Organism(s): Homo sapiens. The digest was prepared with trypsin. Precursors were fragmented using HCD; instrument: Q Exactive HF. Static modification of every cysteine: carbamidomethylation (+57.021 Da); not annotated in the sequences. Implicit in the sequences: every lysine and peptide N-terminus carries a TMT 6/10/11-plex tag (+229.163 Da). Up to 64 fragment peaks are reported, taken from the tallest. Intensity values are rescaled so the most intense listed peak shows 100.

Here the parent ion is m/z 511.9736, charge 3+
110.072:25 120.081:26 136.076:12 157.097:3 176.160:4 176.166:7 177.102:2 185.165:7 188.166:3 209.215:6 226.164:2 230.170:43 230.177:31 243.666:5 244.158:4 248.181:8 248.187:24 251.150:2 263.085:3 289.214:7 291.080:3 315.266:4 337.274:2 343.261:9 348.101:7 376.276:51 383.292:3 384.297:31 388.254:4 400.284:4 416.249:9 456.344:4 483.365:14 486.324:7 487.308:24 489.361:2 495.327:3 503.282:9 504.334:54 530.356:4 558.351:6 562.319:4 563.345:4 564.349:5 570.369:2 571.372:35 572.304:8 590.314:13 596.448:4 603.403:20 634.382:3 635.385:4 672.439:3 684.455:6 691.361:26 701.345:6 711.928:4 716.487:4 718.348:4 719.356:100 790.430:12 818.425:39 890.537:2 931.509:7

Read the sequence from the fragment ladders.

Since the precursor at m/z 511.9736 has charge 3+, its neutral mass is 1532.899 Da.

y ladder as read from the C-terminus, with water plus a proton (19.018) as the base:
y1 376.276: +357.258 = K(+229.16)
y2 504.334: +128.058 = Q
y3 603.403: +99.069 = V
y4 716.487: +113.084 = L/I
Delta (MH+ - last y): 817.42 = an open gap

b ladder, starting at 1.007 for a proton, read from the N-terminus:
b1 416.249: +415.242 = W with the terminal +229.16
b2 503.282: +87.033 = S
b3 590.314: +87.032 = S
b4 719.356: +129.042 = E
b5 818.425: +99.069 = V
b6 931.509: +113.084 = L/I
The gap from the last b ion to the whole peptide (MH+, less water) is 584.39, which corresponds to an open gap

The assignment is WSSEVLVQK, and calculation gives its mass as 1532.897 Da. The masses do not tell L from I, so that choice is not read from the ladders.

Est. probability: 99%
Interpreted peaks: 376.276 -> y1; 504.334 -> y2; 603.403 -> y3; 716.487 -> y4; 416.249 -> b1; 503.282 -> b2; 590.314 -> b3; 719.356 -> b4; 818.425 -> b5; 931.509 -> b6; 486.324 -> y2-H2O; 487.308 -> y2-NH3; 244.158 -> y2-NH3++; 572.304 -> b3-H2O; 701.345 -> b4-H2O; 388.254 -> a1; 562.319 -> a3; 691.361 -> a4; 790.430 -> a5; 230.170 -> intact tag